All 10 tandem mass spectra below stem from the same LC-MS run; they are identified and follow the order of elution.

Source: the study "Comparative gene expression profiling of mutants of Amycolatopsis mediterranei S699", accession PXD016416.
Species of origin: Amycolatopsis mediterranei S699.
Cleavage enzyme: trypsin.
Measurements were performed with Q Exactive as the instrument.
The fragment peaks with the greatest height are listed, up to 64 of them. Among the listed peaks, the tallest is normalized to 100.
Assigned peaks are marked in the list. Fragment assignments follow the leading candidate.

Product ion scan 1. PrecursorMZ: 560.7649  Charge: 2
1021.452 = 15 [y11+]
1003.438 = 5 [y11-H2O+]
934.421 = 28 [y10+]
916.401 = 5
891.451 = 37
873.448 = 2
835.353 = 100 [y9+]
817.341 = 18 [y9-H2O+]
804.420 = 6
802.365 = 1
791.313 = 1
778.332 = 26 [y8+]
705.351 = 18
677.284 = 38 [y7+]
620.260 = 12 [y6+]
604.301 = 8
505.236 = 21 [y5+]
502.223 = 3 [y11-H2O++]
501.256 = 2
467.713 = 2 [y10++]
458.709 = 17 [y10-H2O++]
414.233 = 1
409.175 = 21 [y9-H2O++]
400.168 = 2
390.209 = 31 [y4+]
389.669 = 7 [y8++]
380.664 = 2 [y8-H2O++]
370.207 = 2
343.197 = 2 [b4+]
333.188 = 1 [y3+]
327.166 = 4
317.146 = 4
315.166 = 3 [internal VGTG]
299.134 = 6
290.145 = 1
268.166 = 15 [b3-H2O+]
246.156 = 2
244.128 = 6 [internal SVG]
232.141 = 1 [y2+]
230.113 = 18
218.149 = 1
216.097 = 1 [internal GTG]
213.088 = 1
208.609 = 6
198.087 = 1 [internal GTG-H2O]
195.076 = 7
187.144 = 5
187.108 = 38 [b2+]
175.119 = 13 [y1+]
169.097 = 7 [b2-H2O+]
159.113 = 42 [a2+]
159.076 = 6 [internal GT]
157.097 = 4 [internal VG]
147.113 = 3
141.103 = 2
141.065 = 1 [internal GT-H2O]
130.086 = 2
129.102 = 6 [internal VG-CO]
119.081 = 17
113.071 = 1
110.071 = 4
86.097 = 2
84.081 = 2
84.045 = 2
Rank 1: VSVGTGDDGTGR (0.99)
Modified residues: none
Formula: C43H73N15O20
Explained intensity: 74%
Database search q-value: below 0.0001
Protein match: Phenylalanine--tRNA ligase beta subunit (pheT, A0A9R0UB49)
Likely co-fragmented peptide: TQSVTSQVDR (2+, m/z 560.78): 230.113 [b2+], 290.145 [y2+], 317.146 [b3+], 604.301 [y5+], 705.351 [y6+], 804.420 [y7+], 891.451 [y8+]

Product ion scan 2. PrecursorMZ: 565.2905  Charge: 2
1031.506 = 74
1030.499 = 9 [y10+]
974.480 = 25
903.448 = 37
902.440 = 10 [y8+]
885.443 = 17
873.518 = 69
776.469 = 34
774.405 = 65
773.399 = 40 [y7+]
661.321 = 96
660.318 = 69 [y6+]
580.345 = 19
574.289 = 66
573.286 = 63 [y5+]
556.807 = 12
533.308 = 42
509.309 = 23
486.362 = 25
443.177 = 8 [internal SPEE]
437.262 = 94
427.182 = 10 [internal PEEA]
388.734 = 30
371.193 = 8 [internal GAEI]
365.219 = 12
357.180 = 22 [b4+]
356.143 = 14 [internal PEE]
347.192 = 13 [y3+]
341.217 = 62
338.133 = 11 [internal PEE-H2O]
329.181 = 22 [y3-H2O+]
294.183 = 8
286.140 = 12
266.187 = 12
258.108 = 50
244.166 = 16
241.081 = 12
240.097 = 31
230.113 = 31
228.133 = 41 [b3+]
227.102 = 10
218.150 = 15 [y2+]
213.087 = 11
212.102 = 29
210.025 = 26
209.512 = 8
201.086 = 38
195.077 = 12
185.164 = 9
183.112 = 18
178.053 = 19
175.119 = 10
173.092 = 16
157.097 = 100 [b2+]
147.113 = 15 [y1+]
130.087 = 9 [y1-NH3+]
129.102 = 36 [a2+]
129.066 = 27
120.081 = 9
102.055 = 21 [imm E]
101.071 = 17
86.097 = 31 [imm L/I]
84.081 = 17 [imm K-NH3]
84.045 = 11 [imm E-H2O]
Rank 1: VGAEISPEEAK (0.99)
Modified residues: none
Formula: C48H80N12O19
Explained intensity: 33%
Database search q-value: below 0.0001
Protein match: Endoribonuclease L-PSP (RAM_45395, A0A9R0UDW2)
Likely co-fragmented peptide: QEPPVAPAPPK (2+, m/z 565.81): 244.166 [y2+], 258.108 [b2+], 341.217 [y3+], 509.309 [y5+], 580.345 [y6+], 776.469 [y8+], 873.518 [y9+]

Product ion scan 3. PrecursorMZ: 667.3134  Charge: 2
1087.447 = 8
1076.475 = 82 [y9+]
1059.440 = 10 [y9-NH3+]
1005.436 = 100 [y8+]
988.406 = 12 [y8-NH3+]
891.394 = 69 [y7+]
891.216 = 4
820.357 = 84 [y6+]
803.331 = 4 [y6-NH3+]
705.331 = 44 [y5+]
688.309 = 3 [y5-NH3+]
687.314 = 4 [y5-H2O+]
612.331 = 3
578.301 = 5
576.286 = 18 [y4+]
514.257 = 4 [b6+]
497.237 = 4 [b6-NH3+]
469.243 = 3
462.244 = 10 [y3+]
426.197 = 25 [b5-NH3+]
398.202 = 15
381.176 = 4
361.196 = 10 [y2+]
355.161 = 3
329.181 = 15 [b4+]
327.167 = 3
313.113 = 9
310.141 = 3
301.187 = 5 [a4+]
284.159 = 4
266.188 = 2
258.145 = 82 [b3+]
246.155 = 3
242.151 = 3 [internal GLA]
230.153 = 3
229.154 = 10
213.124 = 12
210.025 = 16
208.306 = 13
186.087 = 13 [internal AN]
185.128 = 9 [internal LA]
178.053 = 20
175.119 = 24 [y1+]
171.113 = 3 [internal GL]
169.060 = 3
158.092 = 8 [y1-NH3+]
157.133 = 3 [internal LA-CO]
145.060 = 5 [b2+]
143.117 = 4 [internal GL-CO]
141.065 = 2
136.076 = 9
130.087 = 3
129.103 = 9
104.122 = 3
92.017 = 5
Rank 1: SGLANADENTWR (0.99)
Modified residues: none
Formula: C55H84N18O21
Explained intensity: 79%
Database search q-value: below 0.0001
Protein match: Glucose-6-phosphate 1-dehydrogenase (zwf, A0A9R0U899)

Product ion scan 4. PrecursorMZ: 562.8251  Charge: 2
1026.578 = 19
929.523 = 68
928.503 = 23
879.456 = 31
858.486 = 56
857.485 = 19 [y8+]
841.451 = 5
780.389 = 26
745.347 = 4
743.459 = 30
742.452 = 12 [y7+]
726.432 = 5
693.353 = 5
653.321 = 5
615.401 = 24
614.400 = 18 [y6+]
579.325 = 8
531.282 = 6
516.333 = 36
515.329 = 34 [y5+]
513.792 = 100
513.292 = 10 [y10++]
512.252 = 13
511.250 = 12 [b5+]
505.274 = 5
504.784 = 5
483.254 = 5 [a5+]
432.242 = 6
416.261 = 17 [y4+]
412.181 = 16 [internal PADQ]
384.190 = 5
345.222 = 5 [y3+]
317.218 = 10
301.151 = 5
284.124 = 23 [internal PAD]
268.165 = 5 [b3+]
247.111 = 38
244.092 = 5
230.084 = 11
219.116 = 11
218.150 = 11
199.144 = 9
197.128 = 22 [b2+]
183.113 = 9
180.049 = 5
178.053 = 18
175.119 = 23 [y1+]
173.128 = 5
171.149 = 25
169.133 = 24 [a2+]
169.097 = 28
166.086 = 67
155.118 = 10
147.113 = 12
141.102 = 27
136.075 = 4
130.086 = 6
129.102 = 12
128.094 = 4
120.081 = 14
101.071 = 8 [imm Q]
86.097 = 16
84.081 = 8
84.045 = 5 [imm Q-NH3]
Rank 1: VPADQVVAAVR (0.99)
Modified residues: none
Formula: C49H85N15O15
Explained intensity: 23%
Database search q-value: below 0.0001
Protein match: Nucleotide-diphosphate-sugar epimerase/NmrA family protein (RAM_15580, A0A9R0U8A6)

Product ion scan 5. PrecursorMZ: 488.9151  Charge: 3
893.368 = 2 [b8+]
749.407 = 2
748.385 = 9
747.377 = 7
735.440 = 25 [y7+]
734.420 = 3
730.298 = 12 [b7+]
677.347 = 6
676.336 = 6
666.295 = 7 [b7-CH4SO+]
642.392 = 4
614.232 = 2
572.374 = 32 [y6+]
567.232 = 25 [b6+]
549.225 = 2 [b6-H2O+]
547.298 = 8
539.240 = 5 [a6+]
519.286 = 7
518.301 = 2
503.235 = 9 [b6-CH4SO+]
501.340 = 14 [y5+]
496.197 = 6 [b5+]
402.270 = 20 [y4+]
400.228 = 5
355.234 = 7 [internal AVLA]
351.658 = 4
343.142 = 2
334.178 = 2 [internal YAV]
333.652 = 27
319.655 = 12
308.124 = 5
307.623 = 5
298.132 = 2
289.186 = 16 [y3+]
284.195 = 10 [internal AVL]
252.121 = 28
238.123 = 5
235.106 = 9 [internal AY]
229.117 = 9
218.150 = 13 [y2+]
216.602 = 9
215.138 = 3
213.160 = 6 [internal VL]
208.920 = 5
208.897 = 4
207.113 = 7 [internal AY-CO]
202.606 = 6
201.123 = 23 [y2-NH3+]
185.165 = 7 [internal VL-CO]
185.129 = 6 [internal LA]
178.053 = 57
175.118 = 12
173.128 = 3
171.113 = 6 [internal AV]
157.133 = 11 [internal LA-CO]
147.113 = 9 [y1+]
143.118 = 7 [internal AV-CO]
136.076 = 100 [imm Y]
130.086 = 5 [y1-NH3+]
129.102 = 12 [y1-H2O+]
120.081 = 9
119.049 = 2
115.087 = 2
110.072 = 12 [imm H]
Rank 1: GHGPM(+15.99)AYYAVLAAK (0.99)
Modified residues: oxidation on M5
Formula: C67H101N17O18S
Explained intensity: 61%
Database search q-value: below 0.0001
Protein match: Transketolase (RAM_03325, A0A9R0NRC3)

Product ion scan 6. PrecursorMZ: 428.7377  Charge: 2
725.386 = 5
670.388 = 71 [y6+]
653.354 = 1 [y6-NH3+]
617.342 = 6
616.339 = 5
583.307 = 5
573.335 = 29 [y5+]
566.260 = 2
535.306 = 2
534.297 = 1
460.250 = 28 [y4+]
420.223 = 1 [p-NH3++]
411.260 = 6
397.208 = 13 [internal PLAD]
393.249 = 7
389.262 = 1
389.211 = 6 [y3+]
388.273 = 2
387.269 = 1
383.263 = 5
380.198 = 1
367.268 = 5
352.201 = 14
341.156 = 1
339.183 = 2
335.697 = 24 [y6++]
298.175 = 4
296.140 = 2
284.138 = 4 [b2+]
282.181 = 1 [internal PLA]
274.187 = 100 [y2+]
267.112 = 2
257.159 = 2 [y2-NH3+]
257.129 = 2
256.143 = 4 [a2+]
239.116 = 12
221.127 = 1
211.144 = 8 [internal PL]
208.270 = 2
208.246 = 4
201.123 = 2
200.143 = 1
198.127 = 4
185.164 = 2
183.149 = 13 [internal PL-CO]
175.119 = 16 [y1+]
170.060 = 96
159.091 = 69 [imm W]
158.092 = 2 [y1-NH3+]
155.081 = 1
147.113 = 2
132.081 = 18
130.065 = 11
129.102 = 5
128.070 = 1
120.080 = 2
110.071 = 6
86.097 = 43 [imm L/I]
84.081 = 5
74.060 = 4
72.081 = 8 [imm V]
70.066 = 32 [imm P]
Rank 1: WPLADVR (0.99)
Modified residues: none
Formula: C40H61N11O10
Explained intensity: 65%
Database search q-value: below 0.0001
Protein match: 5-oxopent-3-ene-1,2,5-tricarboxylate decarboxylase (RAM_08625, A0A9R0U772)

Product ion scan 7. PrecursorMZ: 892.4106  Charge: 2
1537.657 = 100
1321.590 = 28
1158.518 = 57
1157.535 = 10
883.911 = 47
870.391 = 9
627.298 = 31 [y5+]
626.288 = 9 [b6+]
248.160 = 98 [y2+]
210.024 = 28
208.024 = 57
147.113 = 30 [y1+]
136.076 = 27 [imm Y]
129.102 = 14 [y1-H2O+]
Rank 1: (-17.03)-QAGTERPFTGEYTDTK (0.90)
Modified residues: cyclisation to pyroglutamate on the N-terminus
Formula: C77H114N20O29
Explained intensity: 38%
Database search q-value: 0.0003
Protein match: peptide-methionine (R)-S-oxide reductase (RAM_13475, A0A9R0NV87)

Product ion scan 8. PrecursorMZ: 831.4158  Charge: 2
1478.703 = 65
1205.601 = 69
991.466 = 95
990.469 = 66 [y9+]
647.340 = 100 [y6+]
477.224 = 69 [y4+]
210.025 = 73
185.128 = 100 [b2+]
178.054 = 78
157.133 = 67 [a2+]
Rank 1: IASGETLDDLGLSQDK (0.90)
Modified residues: none
Formula: C69H116N18O29
Explained intensity: 51%
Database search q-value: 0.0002
Protein match: Pyruvate carboxylase (RAM_08940, A0A9R0NT92)

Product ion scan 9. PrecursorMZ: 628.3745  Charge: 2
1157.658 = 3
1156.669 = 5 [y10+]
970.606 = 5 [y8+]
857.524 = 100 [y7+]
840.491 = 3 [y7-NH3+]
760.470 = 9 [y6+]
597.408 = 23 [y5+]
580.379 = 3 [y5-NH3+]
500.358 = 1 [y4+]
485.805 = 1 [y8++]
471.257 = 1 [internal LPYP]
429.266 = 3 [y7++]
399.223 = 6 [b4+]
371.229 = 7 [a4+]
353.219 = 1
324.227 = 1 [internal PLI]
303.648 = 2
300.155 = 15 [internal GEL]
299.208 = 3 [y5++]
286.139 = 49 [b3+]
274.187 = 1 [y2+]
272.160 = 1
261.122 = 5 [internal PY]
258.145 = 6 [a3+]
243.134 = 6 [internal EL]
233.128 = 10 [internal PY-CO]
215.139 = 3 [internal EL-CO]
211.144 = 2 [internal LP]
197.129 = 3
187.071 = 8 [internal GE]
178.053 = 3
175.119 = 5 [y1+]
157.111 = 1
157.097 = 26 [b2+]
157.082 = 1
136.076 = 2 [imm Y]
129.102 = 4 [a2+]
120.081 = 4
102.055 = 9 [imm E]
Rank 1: VGELPYPLIVR (0.99)
Modified residues: none
Formula: C60H98N14O15
Explained intensity: 94%
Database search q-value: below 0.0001
Protein match: ESX secretion-associated protein EspG (RAM_44890, A0A9R0UE16)

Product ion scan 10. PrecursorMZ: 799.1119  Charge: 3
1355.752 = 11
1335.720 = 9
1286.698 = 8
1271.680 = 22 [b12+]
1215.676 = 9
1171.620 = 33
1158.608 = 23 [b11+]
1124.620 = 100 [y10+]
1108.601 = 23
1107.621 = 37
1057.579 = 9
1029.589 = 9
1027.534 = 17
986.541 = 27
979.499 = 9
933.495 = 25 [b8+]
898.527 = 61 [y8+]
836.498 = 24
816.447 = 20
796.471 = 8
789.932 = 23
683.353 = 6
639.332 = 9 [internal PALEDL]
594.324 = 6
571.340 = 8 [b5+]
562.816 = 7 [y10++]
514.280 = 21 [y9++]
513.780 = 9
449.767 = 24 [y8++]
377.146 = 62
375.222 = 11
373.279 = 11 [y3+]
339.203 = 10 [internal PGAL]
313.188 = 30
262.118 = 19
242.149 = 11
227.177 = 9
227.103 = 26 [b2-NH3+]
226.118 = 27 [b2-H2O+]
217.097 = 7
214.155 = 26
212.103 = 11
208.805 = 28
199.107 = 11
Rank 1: DKTLIYAQPGALPEPALEDLIK (0.90)
Modified residues: none
Formula: C110H179N25O34
Explained intensity: 42%
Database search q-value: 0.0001
Protein match: Thioredoxin (RAM_13540, A0A9R0NV65)
Likely co-fragmented peptide: QIAINAGLEGGVVVEK (2+, m/z 798.95): 242.149 [b2+], 313.188 [b3+], 375.222 [y3+], 816.447 [y8+], 986.541 [y10+], 1057.579 [y11+], 1171.620 [y12+], 1355.752 [y14+]